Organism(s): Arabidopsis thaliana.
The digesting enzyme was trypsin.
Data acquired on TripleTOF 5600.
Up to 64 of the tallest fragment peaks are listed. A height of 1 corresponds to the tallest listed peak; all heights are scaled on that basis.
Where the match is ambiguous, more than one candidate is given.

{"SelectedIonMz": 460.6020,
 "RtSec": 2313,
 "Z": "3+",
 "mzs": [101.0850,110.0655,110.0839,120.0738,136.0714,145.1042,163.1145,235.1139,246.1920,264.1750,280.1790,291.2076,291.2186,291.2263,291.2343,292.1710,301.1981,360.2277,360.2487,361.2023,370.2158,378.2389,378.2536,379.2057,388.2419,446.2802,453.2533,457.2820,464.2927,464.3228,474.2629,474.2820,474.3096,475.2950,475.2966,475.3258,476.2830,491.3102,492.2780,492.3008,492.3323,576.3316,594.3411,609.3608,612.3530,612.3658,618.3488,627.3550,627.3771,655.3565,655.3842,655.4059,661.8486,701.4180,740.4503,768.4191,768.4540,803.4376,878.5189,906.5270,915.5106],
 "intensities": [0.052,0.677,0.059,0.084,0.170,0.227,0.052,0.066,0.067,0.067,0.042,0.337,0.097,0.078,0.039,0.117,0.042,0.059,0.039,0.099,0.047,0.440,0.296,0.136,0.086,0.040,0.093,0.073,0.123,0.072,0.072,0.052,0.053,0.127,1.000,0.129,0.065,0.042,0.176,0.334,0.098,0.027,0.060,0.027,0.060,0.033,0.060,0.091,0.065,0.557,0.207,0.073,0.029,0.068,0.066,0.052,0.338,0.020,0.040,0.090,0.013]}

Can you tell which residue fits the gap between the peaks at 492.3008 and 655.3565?
A difference of 163.0557 is observed; it matches tyrosine (Y), residue mass 163.0633.

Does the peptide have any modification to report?
Yes, specifically an iTRAQ 4-plex tag on the N-terminus and an iTRAQ 4-plex tag on K9.

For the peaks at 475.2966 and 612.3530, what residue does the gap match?
Taking the difference yields 137.0564, in agreement with histidine (H), residue mass 137.0589.

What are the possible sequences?
[+144.1021]-FSIYIHPSK[+144.1021]
Certainty: confident, 99%

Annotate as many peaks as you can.
291.2186 = y1 | 361.2023 = b2-H2O | 378.2536 = y2 | 379.2057 = b2 | 453.2533 = b6²⁺ | 457.2820 = y3-H2O | 464.2927 = a3 | 474.2820 = b3-H2O | 475.2966 = y3 | 492.3008 = b3 | 594.3411 = y4-H2O | 612.3530 = y4 | 655.3565 = b4 | 740.4503 = a5 | 768.4540 = b5